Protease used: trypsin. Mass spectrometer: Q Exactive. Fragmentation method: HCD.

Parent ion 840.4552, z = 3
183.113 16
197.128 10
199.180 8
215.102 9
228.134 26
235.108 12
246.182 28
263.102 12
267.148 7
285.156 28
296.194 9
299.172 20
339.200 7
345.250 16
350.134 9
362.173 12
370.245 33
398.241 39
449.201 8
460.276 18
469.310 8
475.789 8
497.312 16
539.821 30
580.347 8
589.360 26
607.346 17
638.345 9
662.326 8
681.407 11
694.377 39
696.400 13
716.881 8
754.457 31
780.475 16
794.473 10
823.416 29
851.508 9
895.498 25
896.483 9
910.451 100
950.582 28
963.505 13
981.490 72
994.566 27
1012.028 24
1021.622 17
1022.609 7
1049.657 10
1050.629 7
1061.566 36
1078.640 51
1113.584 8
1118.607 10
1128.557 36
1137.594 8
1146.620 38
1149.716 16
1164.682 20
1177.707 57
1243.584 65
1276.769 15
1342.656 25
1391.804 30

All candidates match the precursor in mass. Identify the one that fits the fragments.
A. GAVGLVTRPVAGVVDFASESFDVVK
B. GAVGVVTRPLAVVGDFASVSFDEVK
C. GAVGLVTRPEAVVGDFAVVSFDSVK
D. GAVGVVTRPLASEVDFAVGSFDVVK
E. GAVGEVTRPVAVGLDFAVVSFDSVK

Which one? A, GAVGLVTRPVAGVVDFASESFDVVK. b and y ions matched to peaks: 31 for A, 16 for B, 11 for C, 12 for D and 5 for E.

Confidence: confident
Matched peaks: 910.45 = y8 | 981.49 = y9 | 1243.58 = y11 | 1177.71 = b13 | 1078.64 = b12 | 694.38 = y6 | 398.24 = b5 | 1146.62 = y22^2 | 1061.57 = y20^2 | 1128.56 = y10 | 370.25 = a5 | 754.46 = b8 | 539.82 = b12^2 | 1391.80 = b15 | 823.42 = y7 | 246.18 = y2 | 950.58 = b10 | 285.16 = b4 | 228.13 = b3 | 589.36 = b13^2 | 1342.66 = y12 | 1012.03 = y19^2 | 460.28 = y4 | 1021.62 = b11 | 607.35 = y5 | 1149.72 = a13 | 345.25 = y3 | 497.31 = b6 | 1276.77 = b14 | 696.40 = b15^2 | 235.11 = SF internal | 362.17 = VDF internal | 263.10 = DF internal | 197.13 = PV internal | 851.51 = b9 | 215.10 = VD internal | 350.13 = SFD internal | 580.35 = b7-H2O | 469.31 = a6 | 1137.59 = b23^2 | 449.20 = SFDV internal | 475.79 = b10^2 | 267.15 = b4-H2O